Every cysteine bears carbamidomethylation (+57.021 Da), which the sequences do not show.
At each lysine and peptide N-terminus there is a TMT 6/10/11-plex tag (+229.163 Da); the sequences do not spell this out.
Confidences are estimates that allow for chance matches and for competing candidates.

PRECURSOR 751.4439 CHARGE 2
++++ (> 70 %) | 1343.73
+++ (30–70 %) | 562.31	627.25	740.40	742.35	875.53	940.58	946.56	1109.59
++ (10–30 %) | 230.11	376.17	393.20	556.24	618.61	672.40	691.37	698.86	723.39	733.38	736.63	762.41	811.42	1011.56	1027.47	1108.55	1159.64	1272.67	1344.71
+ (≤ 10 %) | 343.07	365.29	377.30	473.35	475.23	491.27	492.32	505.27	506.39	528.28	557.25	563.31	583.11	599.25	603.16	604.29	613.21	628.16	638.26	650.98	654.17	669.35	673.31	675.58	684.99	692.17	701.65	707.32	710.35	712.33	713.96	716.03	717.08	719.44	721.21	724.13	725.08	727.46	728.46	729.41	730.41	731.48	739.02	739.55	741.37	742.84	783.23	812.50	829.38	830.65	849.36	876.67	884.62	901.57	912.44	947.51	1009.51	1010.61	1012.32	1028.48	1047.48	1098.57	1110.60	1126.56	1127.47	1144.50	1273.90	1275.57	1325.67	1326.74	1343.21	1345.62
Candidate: YYALAESVK (prob. 99%)
Modified residues: only the fixed ones
Molecular formula: C65[13C]8H114N12[15N]2O19
Calculated mass: 1500.8594 Da
Intensity explained: 58%
Bonds covered: 8 of 8
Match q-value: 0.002
Taxon: Escherichia coli
Precursor neutral mass: 1500.873 Da
Stretches of unproven order: none
What each peak is: 365.29 (a1), 376.17 (y1), 377.30 (y1 iso1), 393.20 (b1), 475.23 (y2), 528.28 (a2), 556.24 (b2), 557.25 (b2 iso1), 562.31 (y3), 563.31 (y3 iso1), 599.25 (a3), 627.25 (b3), 628.16 (b3 iso1), 691.37 (y4), 712.33 (a4), 740.40 (b4), 741.37 (b4 iso1), 742.35 (precursor-H2O++), 762.41 (y5), 811.42 (b5), 812.50 (b5 iso1), 875.53 (y6), 876.67 (y6 iso1), 912.44 (a6), 940.58 (b6), 946.56 (y7), 947.51 (y7 iso1), 1009.51 (b7-H2O), 1010.61 (b7-H2O iso1), 1027.47 (b7), 1028.48 (b7 iso1), 1098.57 (a8), 1108.55 (b8-H2O), 1109.59 (y8), 1110.60 (y8 iso1), 1126.56 (b8), 1127.47 (b8 iso1)

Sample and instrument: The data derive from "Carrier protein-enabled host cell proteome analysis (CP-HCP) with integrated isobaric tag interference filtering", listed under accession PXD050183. Taxon: Escherichia coli. DH5-alpha E. coli grown in LB, lysed, trypsin-digested, TMT-labelled and multiplexed with varying carrier proteome and BSA; analysed on Orbitrap Fusion by data-dependent MS2 or SPS-MS3 with real-time search. The sample: strain: DH5-alpha; material: cell lysate digest; medium: LB broth. The digestion used trypsin. Spectra from Orbitrap Fusion, fragmentation method CID. Low-resolution MS/MS; allow 0.5 m/z on fragment masses.